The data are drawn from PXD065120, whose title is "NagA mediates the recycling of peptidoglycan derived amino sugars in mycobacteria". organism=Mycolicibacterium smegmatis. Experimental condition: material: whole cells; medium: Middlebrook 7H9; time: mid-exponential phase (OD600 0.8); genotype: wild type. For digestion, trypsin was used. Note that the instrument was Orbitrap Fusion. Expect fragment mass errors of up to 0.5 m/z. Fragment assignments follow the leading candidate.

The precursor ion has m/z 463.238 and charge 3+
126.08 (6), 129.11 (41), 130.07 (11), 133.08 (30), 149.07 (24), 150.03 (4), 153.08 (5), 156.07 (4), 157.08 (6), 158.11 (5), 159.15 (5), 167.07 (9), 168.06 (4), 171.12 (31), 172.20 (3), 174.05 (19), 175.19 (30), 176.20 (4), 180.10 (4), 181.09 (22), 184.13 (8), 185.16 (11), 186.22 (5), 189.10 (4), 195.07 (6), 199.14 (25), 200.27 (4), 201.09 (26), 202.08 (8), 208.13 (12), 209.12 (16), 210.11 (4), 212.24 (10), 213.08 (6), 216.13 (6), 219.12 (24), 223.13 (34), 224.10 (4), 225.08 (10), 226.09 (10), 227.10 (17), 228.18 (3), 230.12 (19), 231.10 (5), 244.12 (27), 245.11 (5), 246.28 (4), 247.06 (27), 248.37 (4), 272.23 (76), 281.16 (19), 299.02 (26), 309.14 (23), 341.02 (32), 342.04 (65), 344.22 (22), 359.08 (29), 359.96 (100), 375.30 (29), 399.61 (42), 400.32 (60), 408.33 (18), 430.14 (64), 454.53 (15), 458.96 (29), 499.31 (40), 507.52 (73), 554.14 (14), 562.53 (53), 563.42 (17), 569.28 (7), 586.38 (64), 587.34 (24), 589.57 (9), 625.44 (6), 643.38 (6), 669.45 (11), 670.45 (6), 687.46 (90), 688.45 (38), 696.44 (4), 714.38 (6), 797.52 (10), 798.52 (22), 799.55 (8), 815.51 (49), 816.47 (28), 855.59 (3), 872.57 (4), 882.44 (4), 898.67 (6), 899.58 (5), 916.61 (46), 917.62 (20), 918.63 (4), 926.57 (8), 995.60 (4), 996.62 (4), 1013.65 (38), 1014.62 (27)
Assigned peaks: [(175.19, "y1 +R"), (272.23, "y2 +P"), (400.32, "y3 +K"), (499.31, "y4 +V"), (586.38, "y5 +S"), (687.46, "y6 +T"), (344.22, "y6^2+"), (815.51, "y7 +Q"), (408.33, "y7^2+"), (916.61, "y8 +T"), (458.96, "y8^2+"), (1013.65, "y9 +P"), (507.52, "y9^2+"), (247.06, "b2 +MD"), (669.45, "y6-H2O"), (797.52, "y7-H2O"), (798.52, "y7-NH3"), (995.60, "y9-H2O"), (219.12, "a2"), (230.12, "y6^3+ or b2-NH3"), (375.30, "b3 or y10-H2O^3+"), (587.34, "y5 M+1"), (688.45, "y6 M+1"), (799.55, "y7-NH3 M+1"), (816.47, "y7 M+1"), (917.62, "y8 M+1"), (1014.62, "y9 M+1")]
Rank 1: MDQPTQTSVKPR
Confidence: 99%
Chemical formula: C57H98N18O20S
Monoisotopic mass: 1386.6925 Da
From protein: 3-isopropylmalate dehydratase large subunit (leuC, A0QUY9)
Neutral mass: 1386.692 Da
Residues whose order the peaks leave open: M1-D2